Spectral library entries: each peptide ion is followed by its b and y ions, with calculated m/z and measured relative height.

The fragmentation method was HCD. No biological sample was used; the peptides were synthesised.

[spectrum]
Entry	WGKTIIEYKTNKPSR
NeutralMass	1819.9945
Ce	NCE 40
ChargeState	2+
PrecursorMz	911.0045
175.119; 423 "y1" | 244.108; 159 "b2" | 262.151; 53 "y2" | 359.204; 539 "y3" | 372.203; 268 "b3" | 473.251; 592 "b4" | 487.299; 253 "y4" | 586.335; 132 "b5" | 601.342; 167 "y5" | 702.389; 413 "y6" |
830.484; 328 "y7" | 993.548; 774 "y8" | 1122.590; 976 "y9" | 1235.674; 999 "y10" | 1348.758; 421 "y11" | 1449.806; 383 "y12"

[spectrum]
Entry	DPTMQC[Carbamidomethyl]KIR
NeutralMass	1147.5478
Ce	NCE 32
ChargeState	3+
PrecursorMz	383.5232
175.119; 892 "y1" | 208.653; 54 "y3(2+)" | 213.087; 138 "b2" | 288.203; 748 "y2" | 288.668; 171 "y4(2+)" | 314.135; 33 "b3" | 352.697; 180 "y5(2+)" | 416.298; 392 "y3" | 418.217; 435 "y6(2+)" | 468.741; 516 "y7(2+)" |
517.268; 51 "y8(2+)" | 576.329; 888 "y4" | 704.387; 999 "y5" | 835.428; 205 "y6" | 936.475; 89 "y7"

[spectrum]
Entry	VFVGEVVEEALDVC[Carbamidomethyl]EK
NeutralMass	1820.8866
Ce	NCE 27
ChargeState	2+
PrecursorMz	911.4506
147.113; 39 "y1" | 247.144; 991 "b2" | 276.155; 56 "y2" | 346.213; 213 "b3" | 403.234; 84 "b4" | 436.186; 486 "y3" | 532.277; 483 "b5" | 535.254; 275 "y4" | 596.282; 7 "y10(2+)" | 631.345; 518 "b6" |
645.816; 7 "y11(2+)" | 650.281; 423 "y5" | 710.337; 5 "y12(2+)" | 730.413; 167 "b7" | 738.848; 7 "y13(2+)" | 763.365; 311 "y6" | 788.382; 126 "y14(2+)" | 834.403; 401 "y7" | 859.456; 70 "b8" | 861.916; 30 "y15(2+)" |
963.445; 403 "y8" | 988.499; 68 "b9" | 1059.536; 97 "b10" | 1092.488; 782 "y9" | 1172.620; 35 "b11" | 1191.556; 999 "y10" | 1287.647; 43 "b12" | 1290.625; 442 "y11" | 1386.715; 22 "b13" | 1419.667; 114 "y12" |
1476.689; 537 "y13" | 1575.757; 201 "y14" | 1722.825; 6 "y15"

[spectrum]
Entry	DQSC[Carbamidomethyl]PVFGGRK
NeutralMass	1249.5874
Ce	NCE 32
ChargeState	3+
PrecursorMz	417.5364
147.113; 28 "y1" | 180.621; 3 "y3(2+)" | 209.132; 48 "y4(2+)" | 244.093; 242 "b2" | 282.666; 178 "y5(2+)" | 303.214; 5 "y2" | 331.125; 41 "b3" | 332.200; 37 "y6(2+)" | 360.235; 46 "y3" | 380.727; 514 "y7(2+)" |
417.257; 585 "y4" | 460.742; 98 "y8(2+)" | 491.155; 61 "b4" | 504.258; 41 "y9(2+)" | 564.325; 999 "y5" | 588.208; 16 "b5" | 663.394; 129 "y6" | 687.277; 8 "b6" | 760.446; 452 "y7" | 920.477; 3 "y8"

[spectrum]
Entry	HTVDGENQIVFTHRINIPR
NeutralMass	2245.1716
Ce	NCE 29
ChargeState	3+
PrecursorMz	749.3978
175.119; 210 "y1" | 239.114; 533 "b2" | 272.172; 248 "y2" | 338.182; 78 "b3" | 453.209; 78 "b4" | 577.333; 50 "y9(2+)" | 626.867; 56 "y10(2+)" | 683.409; 60 "y11(2+)" | 804.460; 118 "y13(2+)" | 897.492; 641 "y15(2+)" |
955.006; 747 "y16(2+)" | 994.459; 58 "b9" | 1004.540; 999 "y17(2+)" | 1055.064; 559 "y18(2+)"

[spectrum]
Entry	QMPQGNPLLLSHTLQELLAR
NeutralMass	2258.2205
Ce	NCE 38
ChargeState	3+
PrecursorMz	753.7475
175.119; 352 "y1" | 260.106; 597 "b2" | 359.240; 72 "y3" | 472.324; 182 "y4" | 601.367; 138 "y5" | 697.412; 135 "y12(2+)" | 729.425; 252 "y6" | 802.480; 371 "y14(2+)" | 842.509; 479 "y7" | 888.012; 230 "y16(2+)" |
943.557; 833 "y8" | 952.042; 123 "y17(2+)" | 1000.568; 438 "y18(2+)" | 1080.616; 543 "y9" | 1167.648; 999 "y10" | 1280.732; 599 "y11" | 1393.816; 375 "y12" | 1506.900; 114 "y13" | 1603.953; 433 "y14"

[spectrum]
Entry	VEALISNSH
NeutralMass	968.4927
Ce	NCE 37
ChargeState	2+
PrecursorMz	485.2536
156.077; 690 "y1" | 229.118; 999 "b2" | 243.109; 429 "y2" | 279.138; 10 "y5(2+)" | 300.155; 435 "b3" | 335.680; 3 "y6(2+)" | 357.152; 172 "y3" | 413.239; 21 "b4" | 444.184; 615 "y4" | 557.268; 261 "y5" |
670.352; 69 "y6" | 741.389; 101 "y7" | 870.432; 19 "y8"

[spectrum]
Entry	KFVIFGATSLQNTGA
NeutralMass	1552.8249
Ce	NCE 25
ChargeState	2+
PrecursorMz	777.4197
147.076; 69 "y2" | 248.124; 440 "y3" | 276.171; 83 "b2" | 362.167; 341 "y4" | 375.239; 336 "b3" | 476.269; 12 "b9(2+)" | 488.323; 659 "b4" | 490.226; 219 "y5" | 532.811; 26 "b10(2+)" | 596.840; 119 "b11(2+)" |
603.310; 72 "y6" | 635.392; 473 "b5" | 653.861; 275 "b12(2+)" | 692.413; 104 "b6" | 704.385; 999 "b13(2+)" | 732.896; 126 "b14(2+)" | 763.450; 397 "b7" | 791.389; 145 "y8" | 862.427; 27 "y9" | 864.498; 238 "b8" |
919.448; 122 "y10" | 951.530; 200 "b9" | 1064.614; 441 "b10" | 1066.516; 238 "y11" | 1179.600; 83 "y12" | 1192.672; 687 "b11" | 1278.669; 14 "y13" | 1306.715; 283 "b12" | 1407.763; 16 "b13"